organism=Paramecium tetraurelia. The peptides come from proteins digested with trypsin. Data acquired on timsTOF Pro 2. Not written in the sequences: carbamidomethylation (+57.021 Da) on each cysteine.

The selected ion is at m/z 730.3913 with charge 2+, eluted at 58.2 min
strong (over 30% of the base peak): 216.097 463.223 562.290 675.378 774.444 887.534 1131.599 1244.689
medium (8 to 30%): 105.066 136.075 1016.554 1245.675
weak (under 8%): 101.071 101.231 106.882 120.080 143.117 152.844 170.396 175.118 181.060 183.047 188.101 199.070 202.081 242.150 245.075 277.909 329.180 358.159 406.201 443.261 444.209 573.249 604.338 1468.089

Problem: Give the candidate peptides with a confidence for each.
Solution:
- SQIDEIVLVGGSSR | almost certain, 99%

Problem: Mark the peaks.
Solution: {"101.07": "Q immonium", "175.12": "y1", "188.10": "a2", "199.07": "b2-NH3", "202.08": "internal GGS", "216.10": "b2", "242.15": "internal QI", "245.08": "internal DE", "329.18": "b3", "358.16": "internal IDE", "406.20": "y4", "444.21": "b4", "463.22": "y5", "562.29": "y6", "573.25": "b5", "675.38": "y7", "774.44": "y8", "887.53": "y9", "1016.55": "y10", "1131.60": "y11", "1244.69": "y12"}

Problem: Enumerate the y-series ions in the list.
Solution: y1, y4, y5, y6, y7, y8, y9, y10, y11 and y12.

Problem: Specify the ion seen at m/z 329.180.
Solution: m/z 329.180 is b3: the first 3 residues (SQI), charge 1+.

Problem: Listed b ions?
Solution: b2, b3, b4 and b5.

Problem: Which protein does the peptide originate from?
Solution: ER-type hsp70 (Hsp70Pt09, Q3SE33), residues 346 to 359 (not unique: other genes encoding it, 2).